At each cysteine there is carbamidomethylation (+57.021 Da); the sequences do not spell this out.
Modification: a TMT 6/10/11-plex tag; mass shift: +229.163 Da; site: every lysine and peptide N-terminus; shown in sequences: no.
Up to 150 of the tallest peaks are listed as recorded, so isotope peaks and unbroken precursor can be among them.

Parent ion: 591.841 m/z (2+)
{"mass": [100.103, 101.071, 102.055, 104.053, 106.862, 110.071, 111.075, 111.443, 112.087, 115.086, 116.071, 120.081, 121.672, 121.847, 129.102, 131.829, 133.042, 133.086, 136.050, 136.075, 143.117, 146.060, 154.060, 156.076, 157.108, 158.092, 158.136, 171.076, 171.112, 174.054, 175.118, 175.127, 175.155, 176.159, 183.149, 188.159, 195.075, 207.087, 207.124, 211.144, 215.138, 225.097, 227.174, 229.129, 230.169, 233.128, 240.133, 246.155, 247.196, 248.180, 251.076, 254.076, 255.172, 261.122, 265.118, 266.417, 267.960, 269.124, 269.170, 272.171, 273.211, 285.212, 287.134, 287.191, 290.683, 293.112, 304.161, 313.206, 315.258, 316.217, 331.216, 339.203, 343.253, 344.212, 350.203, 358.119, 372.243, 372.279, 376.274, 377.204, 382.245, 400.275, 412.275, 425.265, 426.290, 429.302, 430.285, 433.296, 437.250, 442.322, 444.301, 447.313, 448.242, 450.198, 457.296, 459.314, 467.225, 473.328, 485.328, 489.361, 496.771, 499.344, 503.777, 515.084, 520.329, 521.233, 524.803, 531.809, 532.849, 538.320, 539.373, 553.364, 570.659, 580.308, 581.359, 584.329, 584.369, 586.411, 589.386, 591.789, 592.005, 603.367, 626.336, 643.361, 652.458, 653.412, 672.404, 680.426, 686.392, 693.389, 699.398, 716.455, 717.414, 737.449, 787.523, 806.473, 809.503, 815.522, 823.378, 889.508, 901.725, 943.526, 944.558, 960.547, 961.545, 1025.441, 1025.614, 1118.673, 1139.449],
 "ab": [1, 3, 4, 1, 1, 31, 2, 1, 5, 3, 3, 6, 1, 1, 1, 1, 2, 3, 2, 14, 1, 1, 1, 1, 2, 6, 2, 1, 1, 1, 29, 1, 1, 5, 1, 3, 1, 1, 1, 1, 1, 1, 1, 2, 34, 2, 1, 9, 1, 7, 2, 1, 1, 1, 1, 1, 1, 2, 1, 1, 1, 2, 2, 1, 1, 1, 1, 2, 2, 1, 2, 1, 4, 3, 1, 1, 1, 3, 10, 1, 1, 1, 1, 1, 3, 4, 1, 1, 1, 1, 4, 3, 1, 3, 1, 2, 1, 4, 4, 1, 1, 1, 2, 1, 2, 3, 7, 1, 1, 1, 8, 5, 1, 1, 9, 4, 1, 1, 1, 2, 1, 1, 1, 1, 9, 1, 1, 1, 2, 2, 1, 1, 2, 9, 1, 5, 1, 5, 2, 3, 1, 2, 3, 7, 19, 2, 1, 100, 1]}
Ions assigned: {"175.12": "y1", "304.16": "y2", "467.23": "y3", "580.31": "y4", "693.39": "y5", "806.47": "y6", "377.20": "b1", "603.37": "b3", "716.46": "b4", "157.11": "y1-H2O", "158.09": "y1-NH3", "287.13": "y2-NH3", "450.20": "y3-NH3", "426.29": "b2-CH4SO", "539.37": "b3-CH4SO", "652.46": "b4-CH4SO", "815.52": "b5-CH4SO", "944.56": "b6-CH4SO", "102.06": "Imm-E", "104.05": "Imm-M", "112.09": "Imm-R-NH3", "136.08": "Imm-Y", "230.17": "cleaved tag"}
Potential peptides: {"M(+15.99)LILYER": 0.90}
Calculated mass: 1181.6681 Da
Matched intensity: 26%
Bond coverage: 6 of 6
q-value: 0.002
Protein match: Arginyl-tRNA--protein transferase 1 (NEMVEDRAFT_v1g216527, A7SRZ7)
Residues: 330-336
Observed mass: 1181.667 Da
Residues the ladder does not order: none

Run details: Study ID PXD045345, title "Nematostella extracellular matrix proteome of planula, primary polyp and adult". Sample: Nematostella vectensis. Sample conditions: material: decellularized mesoglea (extracellular matrix). Proteolysis: trypsin. MS instrument: Q Exactive.